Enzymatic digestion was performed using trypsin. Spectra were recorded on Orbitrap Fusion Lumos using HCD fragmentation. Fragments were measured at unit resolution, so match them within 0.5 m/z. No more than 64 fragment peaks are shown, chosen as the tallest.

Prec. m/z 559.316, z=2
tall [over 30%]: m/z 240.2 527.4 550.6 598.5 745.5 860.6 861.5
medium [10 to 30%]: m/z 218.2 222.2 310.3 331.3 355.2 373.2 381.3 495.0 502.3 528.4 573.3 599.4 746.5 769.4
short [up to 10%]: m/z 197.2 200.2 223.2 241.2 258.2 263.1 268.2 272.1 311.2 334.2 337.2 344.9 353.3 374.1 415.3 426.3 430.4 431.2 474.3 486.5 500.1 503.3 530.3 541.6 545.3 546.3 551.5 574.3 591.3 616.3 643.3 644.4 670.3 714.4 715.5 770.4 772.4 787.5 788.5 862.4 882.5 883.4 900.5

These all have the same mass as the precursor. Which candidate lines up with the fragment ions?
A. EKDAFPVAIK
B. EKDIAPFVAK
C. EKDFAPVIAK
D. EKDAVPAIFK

EKDFAPVIAK, candidate C.

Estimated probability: 0.99
Annotated peaks: 200.2 = y2-H2O+ | 218.2 = y2+ | 240.2 = b2-H2O+ | 258.2 = b2+ | 331.3 = y3+ | 355.2 = b3-H2O+ | 373.2 = b3+ | 374.1 = b3+ M+1 | 430.4 = y4+ | 495.0 = y9++ | 502.3 = b4-H2O+ | 527.4 = y5+ | 528.4 = y5+ M+1 | 550.6 = prec-H2O++ | 573.3 = b5-H2O+ | 591.3 = b5+ | 598.5 = y6+ | 599.4 = y6+ M+1 | 670.3 = b6-H2O+ | 745.5 = y7+ | 746.5 = y7+ M+1 | 769.4 = b7-H2O+ | 787.5 = b7+ | 788.5 = b7+ M+1 | 860.6 = y8+ | 861.5 = y8+ M+1 | 882.5 = b8-H2O+ | 900.5 = b8+